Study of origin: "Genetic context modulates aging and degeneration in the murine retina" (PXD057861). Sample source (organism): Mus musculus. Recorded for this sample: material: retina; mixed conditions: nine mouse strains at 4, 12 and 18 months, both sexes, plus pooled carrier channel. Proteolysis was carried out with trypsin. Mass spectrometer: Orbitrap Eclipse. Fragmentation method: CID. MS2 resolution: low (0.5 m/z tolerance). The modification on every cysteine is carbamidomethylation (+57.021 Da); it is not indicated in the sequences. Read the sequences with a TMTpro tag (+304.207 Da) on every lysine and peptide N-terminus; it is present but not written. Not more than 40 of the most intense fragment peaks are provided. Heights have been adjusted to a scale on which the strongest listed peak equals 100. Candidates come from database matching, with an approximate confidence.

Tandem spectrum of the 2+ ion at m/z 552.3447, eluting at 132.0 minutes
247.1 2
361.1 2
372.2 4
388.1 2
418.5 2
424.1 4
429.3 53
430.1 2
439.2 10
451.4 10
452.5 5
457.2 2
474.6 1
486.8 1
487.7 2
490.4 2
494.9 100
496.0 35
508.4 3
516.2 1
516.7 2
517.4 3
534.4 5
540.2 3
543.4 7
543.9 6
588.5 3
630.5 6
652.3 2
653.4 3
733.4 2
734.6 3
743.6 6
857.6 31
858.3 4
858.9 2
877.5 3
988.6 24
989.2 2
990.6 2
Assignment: LVLLNMP
Estimated probability: 99%
Elemental formula: C45[13C]7H91N9[15N]2O12S
Calculated mass: 1102.6745 Da
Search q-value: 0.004
Observed mass: 1102.675 Da
Peak assignments:
b5: 857.6
b6: 988.6
prec-H2O²⁺: 543.4
b3: 630.5
b4: 743.6
b2: 517.4
y2: 247.1
y3: 361.1